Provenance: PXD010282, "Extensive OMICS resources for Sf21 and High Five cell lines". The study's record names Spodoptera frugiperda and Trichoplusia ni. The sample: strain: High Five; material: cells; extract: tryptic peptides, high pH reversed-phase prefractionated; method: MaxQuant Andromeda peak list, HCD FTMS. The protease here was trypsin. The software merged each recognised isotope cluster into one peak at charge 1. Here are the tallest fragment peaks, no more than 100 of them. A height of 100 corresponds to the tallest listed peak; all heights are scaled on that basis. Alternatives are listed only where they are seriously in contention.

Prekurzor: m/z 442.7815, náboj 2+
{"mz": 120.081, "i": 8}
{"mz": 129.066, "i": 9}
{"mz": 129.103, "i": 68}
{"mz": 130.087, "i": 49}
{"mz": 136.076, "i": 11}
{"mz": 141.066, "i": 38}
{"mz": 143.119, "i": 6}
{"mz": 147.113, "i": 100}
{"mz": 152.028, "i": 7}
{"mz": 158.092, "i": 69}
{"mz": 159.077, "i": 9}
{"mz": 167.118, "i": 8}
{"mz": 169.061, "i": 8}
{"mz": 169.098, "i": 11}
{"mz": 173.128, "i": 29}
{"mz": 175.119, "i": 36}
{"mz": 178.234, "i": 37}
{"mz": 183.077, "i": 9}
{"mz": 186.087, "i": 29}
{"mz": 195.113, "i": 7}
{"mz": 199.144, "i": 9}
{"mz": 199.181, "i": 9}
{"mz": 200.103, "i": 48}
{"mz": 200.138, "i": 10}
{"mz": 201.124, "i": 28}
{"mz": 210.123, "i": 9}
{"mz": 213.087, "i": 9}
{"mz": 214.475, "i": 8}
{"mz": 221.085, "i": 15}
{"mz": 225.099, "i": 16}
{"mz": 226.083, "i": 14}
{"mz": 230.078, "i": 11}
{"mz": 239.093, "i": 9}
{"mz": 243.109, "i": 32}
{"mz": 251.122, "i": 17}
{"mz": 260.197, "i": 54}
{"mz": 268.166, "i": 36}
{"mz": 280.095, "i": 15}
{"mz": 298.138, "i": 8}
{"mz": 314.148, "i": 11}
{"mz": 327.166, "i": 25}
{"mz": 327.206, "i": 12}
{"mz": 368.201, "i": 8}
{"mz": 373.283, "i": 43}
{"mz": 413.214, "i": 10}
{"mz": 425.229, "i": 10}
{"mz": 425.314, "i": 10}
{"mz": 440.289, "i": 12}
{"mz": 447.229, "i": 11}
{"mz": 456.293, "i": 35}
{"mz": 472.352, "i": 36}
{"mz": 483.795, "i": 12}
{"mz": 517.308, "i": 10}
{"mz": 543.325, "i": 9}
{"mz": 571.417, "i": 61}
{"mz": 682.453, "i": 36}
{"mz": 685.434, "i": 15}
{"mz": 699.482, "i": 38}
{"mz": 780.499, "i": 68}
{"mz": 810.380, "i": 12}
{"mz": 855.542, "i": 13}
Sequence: NAQVVLLK
Estimated probability: 50%
Runners-up: NAQVVLIK 50%
The I/L forms fit the peaks equally well.
Identified fragments (top candidate):
129.103: y1-H2O
130.087: y1-NH3
147.113: y1
158.092: a2
169.061: b2-NH3
186.087: b2
260.197: y2
314.148: b3
327.206: internal QVV
373.283: y3
413.214: b4
425.314: internal VVLL
440.289: internal QVVL
472.352: y4
571.417: y5
682.453: y6-NH3
699.482: y6